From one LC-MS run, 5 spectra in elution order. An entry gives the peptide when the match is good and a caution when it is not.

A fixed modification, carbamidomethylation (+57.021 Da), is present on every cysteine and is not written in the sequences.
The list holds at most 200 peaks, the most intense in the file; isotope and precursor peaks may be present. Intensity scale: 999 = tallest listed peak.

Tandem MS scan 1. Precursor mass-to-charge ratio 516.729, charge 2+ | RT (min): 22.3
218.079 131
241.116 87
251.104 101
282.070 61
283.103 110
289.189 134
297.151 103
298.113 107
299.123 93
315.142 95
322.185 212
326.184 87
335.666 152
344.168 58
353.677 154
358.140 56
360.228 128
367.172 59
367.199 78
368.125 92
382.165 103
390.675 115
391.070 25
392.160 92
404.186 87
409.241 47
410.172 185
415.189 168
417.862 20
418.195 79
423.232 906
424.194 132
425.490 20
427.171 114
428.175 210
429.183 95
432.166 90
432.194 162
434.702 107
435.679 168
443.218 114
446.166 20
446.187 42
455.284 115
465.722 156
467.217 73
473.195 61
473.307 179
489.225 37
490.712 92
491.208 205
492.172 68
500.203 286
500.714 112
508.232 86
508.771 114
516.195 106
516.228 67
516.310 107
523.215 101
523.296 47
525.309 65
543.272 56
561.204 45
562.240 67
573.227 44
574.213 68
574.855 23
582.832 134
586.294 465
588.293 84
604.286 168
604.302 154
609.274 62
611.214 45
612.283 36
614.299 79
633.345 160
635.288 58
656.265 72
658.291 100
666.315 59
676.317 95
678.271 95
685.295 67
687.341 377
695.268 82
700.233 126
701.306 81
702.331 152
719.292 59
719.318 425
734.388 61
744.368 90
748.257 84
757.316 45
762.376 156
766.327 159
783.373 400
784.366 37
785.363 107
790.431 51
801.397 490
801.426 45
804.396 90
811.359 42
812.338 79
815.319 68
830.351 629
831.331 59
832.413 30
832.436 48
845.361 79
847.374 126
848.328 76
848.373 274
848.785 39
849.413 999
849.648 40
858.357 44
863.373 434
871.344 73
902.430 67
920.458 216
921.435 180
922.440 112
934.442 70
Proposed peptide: no peptide assigned
Measured neutral mass: 1031.443 Da

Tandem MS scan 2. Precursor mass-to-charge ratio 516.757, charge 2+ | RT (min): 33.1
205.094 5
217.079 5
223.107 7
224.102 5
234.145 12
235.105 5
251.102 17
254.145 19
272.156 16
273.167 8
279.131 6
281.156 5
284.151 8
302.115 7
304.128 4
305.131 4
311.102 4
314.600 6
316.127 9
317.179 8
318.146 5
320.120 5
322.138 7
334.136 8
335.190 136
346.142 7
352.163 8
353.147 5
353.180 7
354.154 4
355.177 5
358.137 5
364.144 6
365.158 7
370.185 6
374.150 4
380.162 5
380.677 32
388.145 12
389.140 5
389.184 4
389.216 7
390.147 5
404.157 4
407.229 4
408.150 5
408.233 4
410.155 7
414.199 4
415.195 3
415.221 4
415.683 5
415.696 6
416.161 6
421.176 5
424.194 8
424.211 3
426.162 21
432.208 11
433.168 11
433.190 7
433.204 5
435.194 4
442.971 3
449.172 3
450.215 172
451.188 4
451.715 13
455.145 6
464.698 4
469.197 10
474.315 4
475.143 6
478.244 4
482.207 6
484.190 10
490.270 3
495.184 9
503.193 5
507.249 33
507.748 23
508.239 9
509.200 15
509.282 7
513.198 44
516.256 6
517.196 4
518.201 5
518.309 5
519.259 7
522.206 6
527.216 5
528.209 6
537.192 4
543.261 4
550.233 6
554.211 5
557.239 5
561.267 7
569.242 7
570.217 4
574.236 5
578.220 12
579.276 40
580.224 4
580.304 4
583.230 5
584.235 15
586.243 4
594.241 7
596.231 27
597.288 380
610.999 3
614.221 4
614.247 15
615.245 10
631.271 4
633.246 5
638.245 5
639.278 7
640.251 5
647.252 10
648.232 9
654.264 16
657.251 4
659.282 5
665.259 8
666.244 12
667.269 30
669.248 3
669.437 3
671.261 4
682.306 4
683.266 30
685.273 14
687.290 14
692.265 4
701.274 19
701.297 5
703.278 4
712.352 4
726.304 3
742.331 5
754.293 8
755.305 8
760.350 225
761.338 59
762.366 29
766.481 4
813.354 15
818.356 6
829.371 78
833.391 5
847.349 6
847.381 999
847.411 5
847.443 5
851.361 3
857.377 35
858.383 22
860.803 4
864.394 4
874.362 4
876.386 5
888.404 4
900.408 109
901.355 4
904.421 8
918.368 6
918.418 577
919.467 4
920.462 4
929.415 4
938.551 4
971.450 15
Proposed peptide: IASYFDTSK isolated at M+1 - 0.90
Formula: C47H70N10O16
Theoretical neutral mass: 1030.4971 Da
Measured neutral mass: 1031.499 Da (M+1 peak)
Residues whose order the peaks leave open: S8-K9
Peak assignments: y2 234.145 | y3 335.190 | y4 450.215 | y5 597.288 | y6 760.350 | y6++ 380.677 | y7 847.381 | y7++ 424.194 | y8 918.418 | b3 272.156 | y3-H2O 317.179 | y4-H2O 432.208 | y4-NH3 433.190 | y5-H2O 579.276 | y6-H2O 742.331 | y7-H2O 829.371 | y7-H2O++ 415.195 | y7-NH3++ 415.683 | y8-H2O 900.408 | b3-H2O 254.145 | p-H2O++ 507.249 | p++ 516.256 | internal-DT 217.079 | internal-SY-CO 223.107 | internal-SY 251.102 | internal-ASY-H2O 304.128 | internal-ASY 322.138 | internal-YFD 426.162 | internal-SYFD 513.198 | internal-YFDT 527.216 | y7-H2O++ iso1 415.696 | p-H2O++ iso1 507.748

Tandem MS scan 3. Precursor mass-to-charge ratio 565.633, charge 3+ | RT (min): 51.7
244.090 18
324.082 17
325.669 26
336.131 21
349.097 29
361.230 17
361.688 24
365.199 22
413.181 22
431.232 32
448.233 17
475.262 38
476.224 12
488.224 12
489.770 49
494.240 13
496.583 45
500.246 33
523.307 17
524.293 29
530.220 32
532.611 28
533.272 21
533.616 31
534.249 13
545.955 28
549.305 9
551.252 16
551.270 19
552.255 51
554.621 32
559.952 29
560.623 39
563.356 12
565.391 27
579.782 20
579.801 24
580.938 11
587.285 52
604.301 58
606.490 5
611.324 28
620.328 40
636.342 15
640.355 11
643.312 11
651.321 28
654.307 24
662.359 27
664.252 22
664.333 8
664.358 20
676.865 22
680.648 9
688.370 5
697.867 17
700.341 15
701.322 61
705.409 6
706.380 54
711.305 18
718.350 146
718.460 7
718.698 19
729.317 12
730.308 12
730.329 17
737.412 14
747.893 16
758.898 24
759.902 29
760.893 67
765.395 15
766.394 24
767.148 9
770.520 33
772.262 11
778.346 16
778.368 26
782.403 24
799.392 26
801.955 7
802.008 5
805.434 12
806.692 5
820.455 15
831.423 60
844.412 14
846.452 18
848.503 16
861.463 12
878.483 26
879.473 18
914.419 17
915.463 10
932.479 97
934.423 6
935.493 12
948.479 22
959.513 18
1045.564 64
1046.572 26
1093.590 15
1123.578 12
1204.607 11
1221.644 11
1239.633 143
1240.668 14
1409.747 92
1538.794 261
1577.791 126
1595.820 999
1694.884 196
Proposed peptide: none found
Measured neutral mass: 1693.877 Da

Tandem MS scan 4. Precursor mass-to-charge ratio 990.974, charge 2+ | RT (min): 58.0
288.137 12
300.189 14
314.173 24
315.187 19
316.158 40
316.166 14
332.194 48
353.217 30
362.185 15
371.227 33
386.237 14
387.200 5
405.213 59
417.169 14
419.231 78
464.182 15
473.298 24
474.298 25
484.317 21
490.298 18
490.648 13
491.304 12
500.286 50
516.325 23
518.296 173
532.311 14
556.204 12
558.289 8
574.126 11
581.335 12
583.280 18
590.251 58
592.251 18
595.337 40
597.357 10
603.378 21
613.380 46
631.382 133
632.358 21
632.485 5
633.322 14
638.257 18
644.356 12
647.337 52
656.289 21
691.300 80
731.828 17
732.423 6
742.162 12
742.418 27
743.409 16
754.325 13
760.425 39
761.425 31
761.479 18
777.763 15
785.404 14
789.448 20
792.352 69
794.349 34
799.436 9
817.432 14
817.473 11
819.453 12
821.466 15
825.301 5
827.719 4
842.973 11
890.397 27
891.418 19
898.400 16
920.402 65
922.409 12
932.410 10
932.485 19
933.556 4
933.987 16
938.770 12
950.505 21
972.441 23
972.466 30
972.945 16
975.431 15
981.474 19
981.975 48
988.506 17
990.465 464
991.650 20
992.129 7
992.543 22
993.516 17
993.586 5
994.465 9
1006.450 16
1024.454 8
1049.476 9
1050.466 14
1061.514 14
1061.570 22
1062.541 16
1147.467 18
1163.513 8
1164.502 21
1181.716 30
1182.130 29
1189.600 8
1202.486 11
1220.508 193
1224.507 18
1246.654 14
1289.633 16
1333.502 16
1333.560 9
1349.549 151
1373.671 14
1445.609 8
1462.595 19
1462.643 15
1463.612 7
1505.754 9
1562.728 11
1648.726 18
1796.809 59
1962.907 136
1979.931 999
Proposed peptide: no reliable match
Measured neutral mass: 1979.933 Da
Several fragments fit a peptide of similar m/z: IAFSVIEGDQQTTNDADR, 2+, precursor 990.47. Ions: b3 332.194 | b4 419.231 | b5 518.296 | y5 590.251 | b6 631.382 | y6 691.300 | b7 760.425 | y7 792.352 | y8 920.402 | y11 1220.508 | b12 1289.633 | y12 1349.549 | y13 1462.643

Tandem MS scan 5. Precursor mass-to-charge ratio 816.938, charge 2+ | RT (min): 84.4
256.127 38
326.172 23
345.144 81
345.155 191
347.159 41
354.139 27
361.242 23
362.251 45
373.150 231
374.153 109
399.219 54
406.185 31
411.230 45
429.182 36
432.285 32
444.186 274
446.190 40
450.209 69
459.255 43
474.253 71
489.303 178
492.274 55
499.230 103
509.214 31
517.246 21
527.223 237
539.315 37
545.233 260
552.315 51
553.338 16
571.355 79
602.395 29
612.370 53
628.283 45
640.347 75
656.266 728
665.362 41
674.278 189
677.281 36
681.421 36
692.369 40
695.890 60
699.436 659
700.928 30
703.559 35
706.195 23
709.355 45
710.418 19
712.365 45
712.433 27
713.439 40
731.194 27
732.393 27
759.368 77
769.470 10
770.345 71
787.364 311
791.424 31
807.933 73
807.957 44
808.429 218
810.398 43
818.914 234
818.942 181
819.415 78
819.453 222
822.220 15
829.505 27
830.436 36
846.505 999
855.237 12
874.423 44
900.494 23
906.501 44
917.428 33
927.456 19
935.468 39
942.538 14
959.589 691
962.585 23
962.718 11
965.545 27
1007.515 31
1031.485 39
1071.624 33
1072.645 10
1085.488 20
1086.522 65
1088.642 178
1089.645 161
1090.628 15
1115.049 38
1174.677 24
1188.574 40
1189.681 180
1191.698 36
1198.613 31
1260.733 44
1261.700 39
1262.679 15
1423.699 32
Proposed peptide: none found
Measured neutral mass: 1631.861 Da

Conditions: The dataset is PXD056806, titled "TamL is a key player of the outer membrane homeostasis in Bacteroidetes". Organism: Flavobacterium johnsoniae. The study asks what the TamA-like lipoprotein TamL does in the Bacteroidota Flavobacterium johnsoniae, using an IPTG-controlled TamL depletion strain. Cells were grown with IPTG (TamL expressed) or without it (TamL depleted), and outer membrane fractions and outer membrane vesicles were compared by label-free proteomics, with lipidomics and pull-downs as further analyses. Conditions of this sample: medium: CYE medium. Peptides were produced with trypsin as the protease. Analysis was carried out on timsTOF Pro.